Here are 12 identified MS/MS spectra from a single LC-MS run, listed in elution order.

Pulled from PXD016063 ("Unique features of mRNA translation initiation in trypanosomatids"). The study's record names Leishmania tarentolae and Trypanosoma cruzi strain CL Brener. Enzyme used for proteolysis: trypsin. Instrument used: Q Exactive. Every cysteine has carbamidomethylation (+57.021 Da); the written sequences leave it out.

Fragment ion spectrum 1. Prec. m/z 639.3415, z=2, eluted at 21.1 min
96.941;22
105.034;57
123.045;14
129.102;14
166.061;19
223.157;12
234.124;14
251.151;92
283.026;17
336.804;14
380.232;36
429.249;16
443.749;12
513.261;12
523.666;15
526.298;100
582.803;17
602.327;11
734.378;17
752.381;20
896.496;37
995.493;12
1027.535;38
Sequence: LHMNKQPPGKAG (90%)
Calculated monoisotopic mass: 1276.6710 Da | Mass error: -2.0 ppm | Matched intensity: 62% | Bond coverage: 5 of 11 | Protein match: 40S ribosomal protein S30 (Tc00.1047053507019.83, Q4DA48)
Peak identities: a2 223.157, b2 251.151, int PPGK 380.232, y5 429.249, y6 526.298, y11^2 582.803, b6-18 734.378, b6 752.381, y9 896.496, y10 1027.535

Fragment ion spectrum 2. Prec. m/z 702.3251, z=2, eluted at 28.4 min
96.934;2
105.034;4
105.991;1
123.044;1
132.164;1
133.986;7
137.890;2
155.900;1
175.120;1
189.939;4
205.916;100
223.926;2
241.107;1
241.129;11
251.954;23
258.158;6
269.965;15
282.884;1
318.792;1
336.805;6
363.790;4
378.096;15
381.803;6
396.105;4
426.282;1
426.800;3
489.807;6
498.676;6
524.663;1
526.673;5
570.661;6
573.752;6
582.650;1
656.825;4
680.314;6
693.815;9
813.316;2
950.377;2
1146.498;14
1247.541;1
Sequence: TRPVHCFNCGR (90%)
Calculated monoisotopic mass: 1402.6347 Da | Mass error: +0.7 ppm | Matched intensity: 17% | Bond coverage: 4 of 10 | Protein match: 40S ribosomal protein S26 (Tc00.1047053503801.20, Q4CYE4)
Peak identities: y1 175.120, b2-17 241.129, b2 258.158, y9^2 573.752, precursor-17^2 693.815, y6 813.316, y7 950.377, y9 1146.498

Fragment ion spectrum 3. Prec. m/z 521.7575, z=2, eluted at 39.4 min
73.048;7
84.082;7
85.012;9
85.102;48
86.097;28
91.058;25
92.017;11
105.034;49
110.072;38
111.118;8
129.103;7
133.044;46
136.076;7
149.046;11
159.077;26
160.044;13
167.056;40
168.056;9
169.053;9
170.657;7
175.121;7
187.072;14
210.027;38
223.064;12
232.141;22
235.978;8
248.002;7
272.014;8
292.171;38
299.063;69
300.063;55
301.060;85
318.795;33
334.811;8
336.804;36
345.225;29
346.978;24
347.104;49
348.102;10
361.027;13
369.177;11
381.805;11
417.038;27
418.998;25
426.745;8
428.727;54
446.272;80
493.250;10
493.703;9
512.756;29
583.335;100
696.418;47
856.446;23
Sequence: GECLHTLGR (99%)
Calculated monoisotopic mass: 1041.5026 Da | Mass error: -2.0 ppm | Matched intensity: 46% | Bond coverage: 8 of 8 | Protein match: Activated protein kinase C receptor homolog (Tc00.1047053511211.120, Q4DTN2)
Peak identities: imm L/I 86.097, imm H 110.072, imm C(cam) 133.044, a2 159.077, y1 175.121, b2 187.072, y2 232.141, y5^2 292.171, y3 345.225, b3 347.104, y7^2 428.727, y4 446.272, y8^2 493.250, precursor-18^2 512.756, y5 583.335, y6 696.418, y7 856.446

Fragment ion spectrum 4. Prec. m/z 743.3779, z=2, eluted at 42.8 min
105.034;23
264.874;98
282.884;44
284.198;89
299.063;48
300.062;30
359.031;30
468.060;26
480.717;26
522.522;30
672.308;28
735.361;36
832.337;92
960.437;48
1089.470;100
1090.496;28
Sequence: LGLIEKCESSGHR (90%)
Calculated monoisotopic mass: 1484.7406 Da | Mass error: +0.5 ppm | Matched intensity: 49% | Bond coverage: 5 of 12
Peak identities: b3 284.198, y8^2 480.717, y6 672.308, y7 832.337, y8 960.437, y9 1089.470

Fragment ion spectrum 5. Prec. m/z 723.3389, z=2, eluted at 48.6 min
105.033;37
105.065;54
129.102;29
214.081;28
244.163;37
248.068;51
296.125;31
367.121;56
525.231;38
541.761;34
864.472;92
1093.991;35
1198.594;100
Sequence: SCGNYYLESKPK (90%)
Calculated monoisotopic mass: 1444.6657 Da | Mass error: -1.7 ppm | Matched intensity: 50% | Bond coverage: 3 of 11
Peak identities: y1-18 129.102, y2 244.163, b2 248.068, y7 864.472, y10 1198.594

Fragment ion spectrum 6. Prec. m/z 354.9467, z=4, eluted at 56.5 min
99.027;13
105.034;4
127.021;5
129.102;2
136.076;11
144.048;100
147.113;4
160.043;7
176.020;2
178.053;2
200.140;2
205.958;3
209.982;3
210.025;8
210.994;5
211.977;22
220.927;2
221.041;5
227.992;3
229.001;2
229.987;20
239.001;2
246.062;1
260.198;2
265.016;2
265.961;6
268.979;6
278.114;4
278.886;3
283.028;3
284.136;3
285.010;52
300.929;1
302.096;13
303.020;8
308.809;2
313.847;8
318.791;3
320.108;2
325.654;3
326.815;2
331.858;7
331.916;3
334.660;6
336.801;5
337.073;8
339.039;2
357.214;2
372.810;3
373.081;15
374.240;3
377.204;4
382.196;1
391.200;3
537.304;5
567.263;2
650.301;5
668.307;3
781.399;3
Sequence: THRGDTLVYNLK (90%)
Calculated monoisotopic mass: 1415.7521 Da | Mass error: +3.9 ppm | Matched intensity: 14% | Bond coverage: 7 of 11 | Protein match: 40S ribosomal protein S4 (Tc00.1047053509683.117, Q4D5P4)
Peak identities: y1-18 129.102, imm Y 136.076, y1 147.113, y2 260.198, b5^2 284.136, b6-18^2 325.654, b6^2 334.660, y3-17 357.214, y3 374.240, b3-18 377.204, b7-18^2 382.196, b7^2 391.200, y4 537.304, b5 567.263, b6-18 650.301, b6 668.307, b7 781.399

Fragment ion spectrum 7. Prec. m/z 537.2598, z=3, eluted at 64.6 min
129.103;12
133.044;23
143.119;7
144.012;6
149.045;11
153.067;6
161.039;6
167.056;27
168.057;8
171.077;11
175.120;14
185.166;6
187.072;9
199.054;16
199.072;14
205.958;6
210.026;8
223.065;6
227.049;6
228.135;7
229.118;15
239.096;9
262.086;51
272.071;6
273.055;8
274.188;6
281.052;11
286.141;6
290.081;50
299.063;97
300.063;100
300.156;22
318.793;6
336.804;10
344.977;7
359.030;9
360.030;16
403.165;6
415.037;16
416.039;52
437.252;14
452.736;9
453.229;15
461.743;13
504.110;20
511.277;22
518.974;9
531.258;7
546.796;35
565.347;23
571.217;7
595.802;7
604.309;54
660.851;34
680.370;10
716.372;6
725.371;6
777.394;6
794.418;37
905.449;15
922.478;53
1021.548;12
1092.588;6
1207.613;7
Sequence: CEIDAVQNDKYVR (99%)
Calculated monoisotopic mass: 1608.7566 Da | Mass error: +0.6 ppm | Matched intensity: 53% | Bond coverage: 12 of 12
Peak identities: a1 133.044, y1 175.120, int DA 187.072, int VQ 228.135, int ID 229.118, a2 262.086, b2-18 272.071, y2 274.188, int DAV 286.141, b2 290.081, int IDA 300.156, b3 403.165, y3 437.252, y7-18^2 452.736, y7-17^2 453.229, y7^2 461.743, y8^2 511.277, precursor-18^3 531.258, y9^2 546.796, y4 565.347, b5-18 571.217, y10^2 604.309, y11^2 660.851, y5 680.370, y12-18^2 716.372, y12^2 725.371, y6-17 777.394, y6 794.418, y7-17 905.449, y7 922.478, y8 1021.548, y9 1092.588, y10 1207.613

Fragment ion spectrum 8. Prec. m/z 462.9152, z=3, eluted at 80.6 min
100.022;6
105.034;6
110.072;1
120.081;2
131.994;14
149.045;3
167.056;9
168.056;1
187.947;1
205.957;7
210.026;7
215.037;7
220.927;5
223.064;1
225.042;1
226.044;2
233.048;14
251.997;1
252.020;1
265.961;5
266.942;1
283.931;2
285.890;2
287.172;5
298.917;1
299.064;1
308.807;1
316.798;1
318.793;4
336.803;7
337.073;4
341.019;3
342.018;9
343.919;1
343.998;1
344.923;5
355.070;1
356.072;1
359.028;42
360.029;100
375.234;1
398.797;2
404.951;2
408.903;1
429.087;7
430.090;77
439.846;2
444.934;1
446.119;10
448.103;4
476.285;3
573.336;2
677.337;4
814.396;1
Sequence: [Gln->pyro-Glu]-QYFVRHPTLSR (90%)
Calculated monoisotopic mass: 1385.7204 Da | Mass error: +2.4 ppm | Matched intensity: 5% | Bond coverage: 4 of 10
Peak identities: imm H 110.072, imm F 120.081, y5^2 287.172, y3 375.234, y4 476.285, y5 573.336, b5 677.337, b6 814.396

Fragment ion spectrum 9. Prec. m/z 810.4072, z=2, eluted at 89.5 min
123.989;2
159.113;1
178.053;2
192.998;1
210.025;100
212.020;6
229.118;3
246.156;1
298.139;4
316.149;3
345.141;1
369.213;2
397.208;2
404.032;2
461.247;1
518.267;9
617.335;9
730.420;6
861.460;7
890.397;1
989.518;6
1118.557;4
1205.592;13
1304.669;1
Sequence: IDSVSEQMIVGSQAR (99%)
Calculated monoisotopic mass: 1618.7985 Da | Mass error: +0.8 ppm | Matched intensity: 39% | Bond coverage: 11 of 14 | Protein match: Eukaryotic translation initiation factor 3 subunit E (Tc00.1047053509205.30, Q4D7F2)
Peak identities: b2 229.118, y2 246.156, b3-18 298.139, b3 316.149, int SEQ 345.141, b4-18 397.208, y4 461.247, y5 518.267, y6 617.335, y7 730.420, y8 861.460, b8 890.397, y9 989.518, y10 1118.557, y11 1205.592, y12 1304.669

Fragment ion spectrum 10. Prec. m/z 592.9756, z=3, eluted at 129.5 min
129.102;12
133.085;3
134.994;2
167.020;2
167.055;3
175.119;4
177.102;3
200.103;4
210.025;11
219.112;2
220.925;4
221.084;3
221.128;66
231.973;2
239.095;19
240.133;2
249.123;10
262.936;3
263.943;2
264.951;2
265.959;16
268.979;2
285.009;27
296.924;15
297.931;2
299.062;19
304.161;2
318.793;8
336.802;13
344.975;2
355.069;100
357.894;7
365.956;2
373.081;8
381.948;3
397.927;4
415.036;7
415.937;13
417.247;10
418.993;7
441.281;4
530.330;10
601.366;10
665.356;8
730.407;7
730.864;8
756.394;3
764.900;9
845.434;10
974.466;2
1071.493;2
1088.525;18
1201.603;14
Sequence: TFAQKLNEDEALLER (99%)
Calculated monoisotopic mass: 1775.9054 Da | Mass error: -0.2 ppm | Matched intensity: 35% | Bond coverage: 11 of 14
Peak identities: y1 175.119, a2 221.128, b2 249.123, y2 304.161, y3 417.247, int AQKL 441.281, y4 530.330, y5 601.366, y11^2 665.356, y6 730.407, y13-17^2 756.394, y13^2 764.900, y7 845.434, y9-17 1071.493, y9 1088.525, y10 1201.603

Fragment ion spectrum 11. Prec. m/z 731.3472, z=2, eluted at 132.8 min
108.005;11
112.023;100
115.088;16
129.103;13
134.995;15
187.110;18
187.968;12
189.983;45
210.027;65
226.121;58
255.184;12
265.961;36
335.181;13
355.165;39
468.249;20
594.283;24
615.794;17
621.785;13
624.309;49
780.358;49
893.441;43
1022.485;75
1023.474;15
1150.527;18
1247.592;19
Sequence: DVPQELWGMAGMK (99%)
Calculated monoisotopic mass: 1460.6792 Da | Mass error: +0.4 ppm | Matched intensity: 57% | Bond coverage: 7 of 12 | Protein match: Uncharacterized protein (Tc00.1047053506753.180, Q4DLX2)
Peak identities: y1-18 129.103, a2 187.110, int PQ 226.121, y3 335.181, int PQE 355.165, int PQEL 468.249, y6 594.283, y11-17^2 615.794, y11^2 624.309, y7 780.358, y8 893.441, y9 1022.485, y10 1150.527, y11 1247.592

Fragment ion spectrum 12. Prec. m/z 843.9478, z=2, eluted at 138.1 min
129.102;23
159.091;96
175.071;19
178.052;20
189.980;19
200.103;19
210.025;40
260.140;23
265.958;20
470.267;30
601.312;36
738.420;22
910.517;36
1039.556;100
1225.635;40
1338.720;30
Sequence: MKQAAAPLVEWLVGSS (90%)
Calculated monoisotopic mass: 1685.8811 Da | Mass error: -0.0 ppm | Matched intensity: 74% | Bond coverage: 6 of 15 | Protein match: Eukaryotic translation initiation factor 5, putative (Tc00.1047053504119.10, Q4CSE1)
Peak identities: imm W 159.091, y2-18 175.071, int QA 200.103, b2 260.140, b6 601.312, int PLVEWL 738.420, b9 910.517, b10 1039.556, b11 1225.635, b12 1338.720